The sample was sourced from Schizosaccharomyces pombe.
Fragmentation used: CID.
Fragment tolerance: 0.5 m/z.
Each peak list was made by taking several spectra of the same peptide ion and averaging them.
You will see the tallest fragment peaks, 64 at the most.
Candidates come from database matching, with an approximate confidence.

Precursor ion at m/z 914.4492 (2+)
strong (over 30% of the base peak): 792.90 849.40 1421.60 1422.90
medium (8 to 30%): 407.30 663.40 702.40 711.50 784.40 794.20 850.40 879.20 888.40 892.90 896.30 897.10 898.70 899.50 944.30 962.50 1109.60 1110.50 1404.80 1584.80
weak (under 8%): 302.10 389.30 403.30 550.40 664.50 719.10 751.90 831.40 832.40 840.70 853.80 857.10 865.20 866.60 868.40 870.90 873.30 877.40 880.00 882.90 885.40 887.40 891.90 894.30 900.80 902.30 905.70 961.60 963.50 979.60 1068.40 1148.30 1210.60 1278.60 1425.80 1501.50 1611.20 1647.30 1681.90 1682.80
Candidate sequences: {"NEYPNTFLGELFNAAK": "99%"}
Mods: none | Explained intensity: 58%
Peak annotations: 403.30 y4, 407.30 b3, 550.40 y5, 663.40 y6, 664.50 y6+i, 702.40 b6-17 or y13-18^2, 711.50 y13^2, 784.40 y14-18^2 or y14-17^2, 792.90 y14^2, 831.40 y8-18, 832.40 y8-17, 849.40 y8, 850.40 y8+i, 962.50 y9, 963.50 y9+i, 1109.60 y10, 1110.50 y10+i, 1210.60 y11, 1278.60 b11, 1404.80 y13-17, 1421.60 y13, 1425.80 b12, 1584.80 y14, 1681.90 b15, 1682.80 b15+i